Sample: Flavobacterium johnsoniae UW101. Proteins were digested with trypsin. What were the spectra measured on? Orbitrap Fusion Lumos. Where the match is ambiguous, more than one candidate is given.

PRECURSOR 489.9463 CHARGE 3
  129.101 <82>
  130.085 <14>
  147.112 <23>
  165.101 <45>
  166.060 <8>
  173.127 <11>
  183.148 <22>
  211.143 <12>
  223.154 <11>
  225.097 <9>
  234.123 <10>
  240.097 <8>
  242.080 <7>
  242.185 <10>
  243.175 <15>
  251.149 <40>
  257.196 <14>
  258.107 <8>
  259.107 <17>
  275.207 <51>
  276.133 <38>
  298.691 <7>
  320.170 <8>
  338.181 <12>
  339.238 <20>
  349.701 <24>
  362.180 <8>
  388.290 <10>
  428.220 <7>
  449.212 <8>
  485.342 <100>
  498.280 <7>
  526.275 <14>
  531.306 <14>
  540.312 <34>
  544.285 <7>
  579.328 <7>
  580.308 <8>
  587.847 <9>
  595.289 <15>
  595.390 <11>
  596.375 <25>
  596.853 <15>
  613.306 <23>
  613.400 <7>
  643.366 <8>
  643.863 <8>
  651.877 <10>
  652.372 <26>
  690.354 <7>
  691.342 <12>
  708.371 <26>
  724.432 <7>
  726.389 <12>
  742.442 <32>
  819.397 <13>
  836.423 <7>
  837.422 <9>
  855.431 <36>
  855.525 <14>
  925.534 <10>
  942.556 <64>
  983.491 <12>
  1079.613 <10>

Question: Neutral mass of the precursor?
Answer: The m/z less the proton mass (1.00728), all multiplied by 3, is 1466.817 Da.

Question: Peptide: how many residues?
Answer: Its length is 12 residues.

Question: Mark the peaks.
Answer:
- 147.112: y1 +K
- 275.207: y2 +K
- 388.290: y3 +I
- 485.342: y4 +P
- 243.175: y4++
- 613.400: y5 +Q
- 742.442: y6 +E
- 855.525: y7 +I
- 942.556: y8 +S
- 1079.613: y9 +H
- 540.312: y9++
- 596.853: y10++ +L
- 276.133: b2 +FQ
- 526.275: b4 +LH
- 613.306: b5 +S
- 726.389: b6 +I
- 855.431: b7 +E
- 428.220: b7++
- 983.491: b8 +Q
- 129.101: y1-H2O
- 130.085: y1-NH3
- 257.196: y2-H2O
- 596.375: y5-NH3
- 298.691: y5-NH3++
- 724.432: y6-H2O
- 925.534: y8-NH3
- 531.306: y9-H2O++
- 587.847: y10-H2O++
- 651.877: y11-H2O++
- 652.372: y11-NH3++
- 259.107: b2-NH3
- 595.289: b5-H2O
- 837.422: b7-H2O
- 498.280: a4
- 183.148: PI-CO internal
- 211.143: PI internal
- 223.154: LH-CO internal
- 225.097: HS internal
- 240.097: EQ-H2O internal
- 242.185: IK internal
- 251.149: LH internal
- 258.107: EQ internal
- 320.170: LHS-H2O internal
- 338.181: LHS internal
- 339.238: PIK internal

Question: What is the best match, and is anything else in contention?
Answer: FQLHSIEQPIKK
Confidence: 0.99

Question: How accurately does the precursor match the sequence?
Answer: We calculate m/z 489.9488, so the error is -5.1 ppm.

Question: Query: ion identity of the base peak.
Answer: m/z 485.342: y4, the last 4 residues (PIKK), charge 1+.

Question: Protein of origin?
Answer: Mandelate racemase/muconate lactonizing enzyme, C-terminal domain protein (Fjoh_2788, A5FG57), residues 199 to 210.

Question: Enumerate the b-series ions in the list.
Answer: b2, b4, b5, b6, b7 and b8.